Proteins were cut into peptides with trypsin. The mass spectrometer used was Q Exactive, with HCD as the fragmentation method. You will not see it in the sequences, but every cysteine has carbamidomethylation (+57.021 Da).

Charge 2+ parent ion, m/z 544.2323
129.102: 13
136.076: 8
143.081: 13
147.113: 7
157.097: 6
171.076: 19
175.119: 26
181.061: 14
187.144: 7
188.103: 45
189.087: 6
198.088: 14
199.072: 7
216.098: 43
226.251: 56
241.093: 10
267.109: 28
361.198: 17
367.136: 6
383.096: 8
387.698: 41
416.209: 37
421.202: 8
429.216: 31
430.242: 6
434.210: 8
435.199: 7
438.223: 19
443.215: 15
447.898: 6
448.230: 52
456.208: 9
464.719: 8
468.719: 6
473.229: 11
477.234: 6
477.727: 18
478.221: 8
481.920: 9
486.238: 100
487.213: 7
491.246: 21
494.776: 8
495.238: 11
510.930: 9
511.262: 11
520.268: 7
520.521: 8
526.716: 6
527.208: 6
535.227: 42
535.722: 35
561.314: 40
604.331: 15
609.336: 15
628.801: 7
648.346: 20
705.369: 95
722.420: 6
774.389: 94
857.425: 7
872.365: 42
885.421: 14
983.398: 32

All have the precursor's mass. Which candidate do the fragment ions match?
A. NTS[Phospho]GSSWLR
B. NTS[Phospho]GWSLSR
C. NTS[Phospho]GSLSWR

C, NTS[Phospho]GSLSWR. b and y ions matched to peaks: 8 for A, 7 for B and 10 for C.

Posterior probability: 0.99
Peak assignments: 175.119: y1, 361.198: y2, 448.230: y3, 561.314: y4, 648.346: y5, 705.369: y6, 872.365: y7, 487.213: y8^2, 216.098: b2, 383.096: b3, 774.389: y7-H3PO4, 387.698: y7-H3PO4^2, 438.223: y8-H3PO4^2, 198.088: b2-H2O, 199.072: b2-NH3, 188.103: a2, 535.227: precursor-H2O^2, 535.722: precursor-NH3^2